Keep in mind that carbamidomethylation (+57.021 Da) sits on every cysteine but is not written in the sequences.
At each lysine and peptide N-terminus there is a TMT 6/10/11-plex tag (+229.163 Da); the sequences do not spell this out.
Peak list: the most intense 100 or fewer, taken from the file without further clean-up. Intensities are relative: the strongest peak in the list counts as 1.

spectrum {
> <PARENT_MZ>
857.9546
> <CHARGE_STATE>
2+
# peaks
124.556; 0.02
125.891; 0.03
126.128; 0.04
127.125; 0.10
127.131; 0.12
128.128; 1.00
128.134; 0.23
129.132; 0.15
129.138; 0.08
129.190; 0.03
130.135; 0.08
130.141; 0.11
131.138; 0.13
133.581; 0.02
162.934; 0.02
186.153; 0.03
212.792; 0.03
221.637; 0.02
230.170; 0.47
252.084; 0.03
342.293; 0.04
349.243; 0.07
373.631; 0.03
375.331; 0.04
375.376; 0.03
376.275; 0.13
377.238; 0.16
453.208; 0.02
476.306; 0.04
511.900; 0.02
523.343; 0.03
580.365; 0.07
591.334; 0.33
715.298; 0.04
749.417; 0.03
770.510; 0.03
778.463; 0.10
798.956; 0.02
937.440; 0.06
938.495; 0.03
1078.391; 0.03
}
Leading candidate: FVDWCPTGFK
Probability correct: 0.99
Other contenders: n/a
Calculated mass: 1713.8954 Da | Bond coverage: 8 of 9 | Measured neutral mass: 1713.895 Da | Cleavage: one end was not made by the enzyme | Residues whose order the peaks leave open: P6-T7
Ions assigned: reporter ion at 126.128, reporter ion at 127.125, reporter ion at 127.131, reporter ion at 128.128, reporter ion at 128.134, reporter ion at 129.132, reporter ion at 129.138, reporter ion at 130.135, reporter ion at 130.141, reporter ion at 131.138, intact tag at 230.170, a1 at 349.243, y1 at 376.275, b1 at 377.238, b2 at 476.306, y2 at 523.343, y3 at 580.365, b3 at 591.334, y5 at 778.463, b5 at 937.440, y6 at 938.495

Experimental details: Protease used: trypsin. Mass spectrometer used: Q Exactive HF. Peaks come from MaxQuant's processed lists, in which most multiply charged fragments are given as 1+.